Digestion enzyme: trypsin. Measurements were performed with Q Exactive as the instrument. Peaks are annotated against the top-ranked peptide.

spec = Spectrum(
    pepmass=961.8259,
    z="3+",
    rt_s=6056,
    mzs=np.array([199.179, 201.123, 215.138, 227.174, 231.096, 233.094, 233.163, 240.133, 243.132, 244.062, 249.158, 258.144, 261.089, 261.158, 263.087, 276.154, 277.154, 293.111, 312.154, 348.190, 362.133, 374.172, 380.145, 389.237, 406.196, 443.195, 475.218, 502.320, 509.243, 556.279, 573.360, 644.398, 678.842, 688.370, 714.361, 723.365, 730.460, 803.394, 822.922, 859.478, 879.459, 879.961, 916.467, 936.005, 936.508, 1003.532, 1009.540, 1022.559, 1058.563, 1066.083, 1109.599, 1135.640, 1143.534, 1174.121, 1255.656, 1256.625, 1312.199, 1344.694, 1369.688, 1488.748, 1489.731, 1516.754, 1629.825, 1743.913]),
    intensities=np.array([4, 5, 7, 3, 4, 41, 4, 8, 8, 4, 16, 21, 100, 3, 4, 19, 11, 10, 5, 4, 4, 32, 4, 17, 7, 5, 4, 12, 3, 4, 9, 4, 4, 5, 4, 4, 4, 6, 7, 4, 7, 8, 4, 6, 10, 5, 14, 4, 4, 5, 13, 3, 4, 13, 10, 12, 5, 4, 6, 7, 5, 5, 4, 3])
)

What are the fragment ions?
mz,ion
199.18,internal II-CO
201.12,internal SL
215.14,internal EL-CO
227.17,internal II
231.10,internal ET
233.09,a2
233.16,internal LF-CO
243.13,internal EL
249.16,internal LY-CO
258.14,y2-H2O
261.09,b2
261.16,internal LF
276.15,y2
277.15,internal LY
293.11,internal YE
348.19,internal SLF
362.13,internal YES-H2O
374.17,b3
380.15,internal YES
389.24,y3
406.20,internal ELY
502.32,y4
573.36,y5
644.40,y6
822.92,y15^2
879.46,y16^2
879.96,y16^2 isotope
936.01,y17^2
936.51,y17^2 isotope
1003.53,y9
1009.54,y18^2
1066.08,y19^2
1109.60,y20^2
1174.12,y21^2
1255.66,y22^2
1312.20,y23^2
1488.75,y14

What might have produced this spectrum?
MELYESLFIIRPSVSDEETAALIEK
How sure: firm
Other candidates: nothing close

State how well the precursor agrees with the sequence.
-2.2 ppm, based on a calculated m/z of 961.8281.

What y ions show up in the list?
y2, y3, y4, y5, y6, y9, y14, y15, y16, y17, y18, y19, y20, y21, y22 and y23.